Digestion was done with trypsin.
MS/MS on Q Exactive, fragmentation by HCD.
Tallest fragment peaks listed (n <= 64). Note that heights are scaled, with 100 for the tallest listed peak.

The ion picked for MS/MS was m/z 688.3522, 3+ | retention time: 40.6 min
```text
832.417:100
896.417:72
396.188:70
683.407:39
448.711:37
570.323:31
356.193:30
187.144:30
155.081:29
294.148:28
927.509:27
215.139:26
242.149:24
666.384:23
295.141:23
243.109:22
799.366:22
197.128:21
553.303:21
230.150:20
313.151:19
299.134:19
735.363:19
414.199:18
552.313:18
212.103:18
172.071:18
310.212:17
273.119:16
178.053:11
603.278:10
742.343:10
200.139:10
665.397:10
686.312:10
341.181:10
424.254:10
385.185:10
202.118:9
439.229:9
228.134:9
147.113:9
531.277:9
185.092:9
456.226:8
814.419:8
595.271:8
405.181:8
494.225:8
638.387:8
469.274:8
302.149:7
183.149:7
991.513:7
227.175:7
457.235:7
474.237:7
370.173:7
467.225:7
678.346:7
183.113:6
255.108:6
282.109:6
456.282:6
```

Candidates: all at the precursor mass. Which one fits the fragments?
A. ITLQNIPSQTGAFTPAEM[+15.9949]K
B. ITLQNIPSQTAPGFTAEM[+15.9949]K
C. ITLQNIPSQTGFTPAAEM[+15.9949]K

Best fit: B
b and y ions matched to peaks: 8 for A, 12 for B and 8 for C.

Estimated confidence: almost certain
Annotation: 147.113 y1 | 155.081 int. PG | 185.092 int. PS | 187.144 a2 | 197.128 b2-18 | 200.139 int. NI-28 | 215.139 b2 | 228.134 int. NI | 230.150 y2-64 | 242.149 int. LQ | 243.109 int. QN | 294.148 y2 | 295.141 int. PSQ-18 | 302.149 int. PGF | 310.212 b3-18 | 313.151 int. PSQ | 356.193 int. LQN | 405.181 y3-18 | 414.199 int. PSQT | 448.711 y8(2+) | 456.282 b4 | 469.274 int. LQNI | 474.237 int. PGFTA | 494.225 y4 | 531.277 y5-64 | 552.313 b5-18 | 553.303 b5-17 | 570.323 b5 | 595.271 y5 | 603.278 int. PGFTAE | 665.397 b6-18 | 666.384 b6-17 | 678.346 y6-64 | 683.407 b6 | 735.363 y7-64 | 742.343 y6 | 799.366 y7 | 832.417 y8-64 | 896.417 y8